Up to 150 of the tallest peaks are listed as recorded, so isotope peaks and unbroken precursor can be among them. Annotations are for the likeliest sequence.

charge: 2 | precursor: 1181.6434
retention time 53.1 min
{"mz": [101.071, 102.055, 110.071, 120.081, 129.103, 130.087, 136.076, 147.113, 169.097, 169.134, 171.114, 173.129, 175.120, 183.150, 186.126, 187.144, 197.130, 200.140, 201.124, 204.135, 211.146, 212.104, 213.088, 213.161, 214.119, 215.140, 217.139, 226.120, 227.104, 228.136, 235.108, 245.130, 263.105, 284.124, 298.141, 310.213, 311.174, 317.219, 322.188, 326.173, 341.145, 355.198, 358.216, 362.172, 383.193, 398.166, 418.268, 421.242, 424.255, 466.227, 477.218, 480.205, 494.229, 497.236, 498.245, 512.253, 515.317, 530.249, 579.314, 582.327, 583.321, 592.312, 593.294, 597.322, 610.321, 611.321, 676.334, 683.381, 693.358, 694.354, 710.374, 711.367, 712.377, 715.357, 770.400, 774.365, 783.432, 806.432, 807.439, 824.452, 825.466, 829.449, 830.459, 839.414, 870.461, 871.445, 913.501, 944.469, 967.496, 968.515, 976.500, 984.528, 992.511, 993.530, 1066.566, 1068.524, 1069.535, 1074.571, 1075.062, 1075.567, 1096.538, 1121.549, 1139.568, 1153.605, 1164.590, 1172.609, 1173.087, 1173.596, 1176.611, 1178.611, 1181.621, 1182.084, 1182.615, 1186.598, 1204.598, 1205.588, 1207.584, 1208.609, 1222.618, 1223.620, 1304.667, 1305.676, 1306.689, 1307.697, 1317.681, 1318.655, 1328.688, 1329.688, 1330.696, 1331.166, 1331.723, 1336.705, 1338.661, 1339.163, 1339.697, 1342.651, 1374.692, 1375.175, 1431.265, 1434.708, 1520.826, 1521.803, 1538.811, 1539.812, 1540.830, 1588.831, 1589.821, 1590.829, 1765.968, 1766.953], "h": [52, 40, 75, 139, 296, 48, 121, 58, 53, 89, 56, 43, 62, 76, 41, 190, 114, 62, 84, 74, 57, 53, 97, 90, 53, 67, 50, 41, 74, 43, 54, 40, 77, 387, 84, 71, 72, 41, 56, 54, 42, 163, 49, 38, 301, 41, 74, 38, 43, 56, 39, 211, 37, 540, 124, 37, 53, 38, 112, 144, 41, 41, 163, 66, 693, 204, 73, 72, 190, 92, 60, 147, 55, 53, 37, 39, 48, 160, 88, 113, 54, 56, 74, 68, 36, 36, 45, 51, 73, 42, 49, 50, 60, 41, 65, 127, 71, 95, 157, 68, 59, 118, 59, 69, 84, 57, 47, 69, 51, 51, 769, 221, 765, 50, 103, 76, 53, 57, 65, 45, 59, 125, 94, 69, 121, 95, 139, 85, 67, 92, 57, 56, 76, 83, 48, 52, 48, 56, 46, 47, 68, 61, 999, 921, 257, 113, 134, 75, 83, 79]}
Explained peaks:
immonium Q 101.071
immonium E 102.055
immonium F 120.081
y1-H2O 129.103
y1-NH3 130.087
immonium Y 136.076
y1 147.113
y2-H2O 186.126
a2 187.144
b2-H2O 197.130
y2 204.135
b2 215.140
internal PDA 284.124
y3 317.219
internal IPD 326.173
internal PLF 358.216
internal PDAV 383.193
y4 418.268
internal VNIP 424.255
internal PDAVN 497.236
b6-H2O 579.314
b6 597.322
internal PDAVNI 610.321
internal PDAVNI M+1 611.321
b7-H2O 693.358
y6 710.374
b7 711.367
b8-H2O 806.432
b8-H2O M+1 807.439
b8 824.452
y7 839.414
y17²⁺ 968.515
y9 1068.524
y9 M+1 1069.535
y19²⁺ 1074.571
y10-NH3 1164.590
y11 1328.688
y11 M+1 1329.688
y11 M+2 1330.696
y13-H2O 1520.826
y13-NH3 1521.803
y13 1538.811
y13 M+1 1539.812
y15 1765.968
Interpretation: TIPDAVNIPLFLTQEYETIGK
Est. probability: 0.90
Alternative assignments: none in contention
Modifications: none; Chemical formula: C109H172N24O34; Monoisotopic mass: 2361.2468 Da; Precursor error: +10.8 ppm; Matched intensity: 45%; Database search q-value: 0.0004; Protein: Rhodanese-like (MMP0900, Q6LYT7); Taxon: Methanococcus maripaludis; Precursor neutral mass: 2361.272 Da; Order not shown by the fragments: T1-I2, P3-D4, A5-V6, P9-L10, F11-L12, T13-Q14, Y16-E17

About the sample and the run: Organisms in this study: Nitratidesulfovibrio vulgaris str. Hildenborough and Methanococcus maripaludis S2. Recorded for this sample: treatment: monoculture; material: whole cells; medium: CCMA medium, anaerobic, 37 °C; time: stationary phase. Digestion of the proteins employed trypsin. Mass spectrometer: Orbitrap Exploris 480. Fragmentation method: HCD.